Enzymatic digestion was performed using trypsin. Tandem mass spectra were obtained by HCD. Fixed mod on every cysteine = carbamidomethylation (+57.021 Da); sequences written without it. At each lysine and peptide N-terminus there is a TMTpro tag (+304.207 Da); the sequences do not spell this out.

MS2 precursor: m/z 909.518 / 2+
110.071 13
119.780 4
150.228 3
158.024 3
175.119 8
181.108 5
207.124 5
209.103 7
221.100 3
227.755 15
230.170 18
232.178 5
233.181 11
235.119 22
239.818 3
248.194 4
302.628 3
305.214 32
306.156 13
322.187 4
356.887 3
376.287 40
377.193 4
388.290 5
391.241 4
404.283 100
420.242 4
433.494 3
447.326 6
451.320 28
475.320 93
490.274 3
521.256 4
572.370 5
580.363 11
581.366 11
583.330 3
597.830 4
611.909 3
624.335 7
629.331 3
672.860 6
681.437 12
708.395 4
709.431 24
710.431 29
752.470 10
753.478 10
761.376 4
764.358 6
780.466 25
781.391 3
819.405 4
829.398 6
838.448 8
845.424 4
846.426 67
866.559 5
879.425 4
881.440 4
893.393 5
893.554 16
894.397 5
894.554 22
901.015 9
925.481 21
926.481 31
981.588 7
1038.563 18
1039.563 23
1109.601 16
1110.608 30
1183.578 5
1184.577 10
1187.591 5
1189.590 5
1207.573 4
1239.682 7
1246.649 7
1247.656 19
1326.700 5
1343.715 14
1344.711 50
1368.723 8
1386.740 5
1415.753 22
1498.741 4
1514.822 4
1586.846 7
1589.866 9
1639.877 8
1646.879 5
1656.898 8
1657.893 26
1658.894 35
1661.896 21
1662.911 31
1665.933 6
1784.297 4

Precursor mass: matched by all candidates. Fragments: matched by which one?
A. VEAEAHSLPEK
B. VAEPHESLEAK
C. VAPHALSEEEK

It is C, VAPHALSEEEK.

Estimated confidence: 99%
Annotation: 110.071 = immonium H, 305.214 = tag ion, 306.156 = int(APH), 322.187 = int(HAL), 376.287 = a1, 377.193 = int(APHA), 404.283 = b1, 447.326 = a2, 451.320 = y1, 475.320 = b2, 572.370 = b3, 580.363 = y2, 681.437 = a4, 709.431 = b4, 752.470 = a5, 780.466 = b5, 838.448 = y4, 893.554 = b6, 925.481 = y5, 1038.563 = y6, 1109.601 = y7, 1246.649 = y8, 1343.715 = y9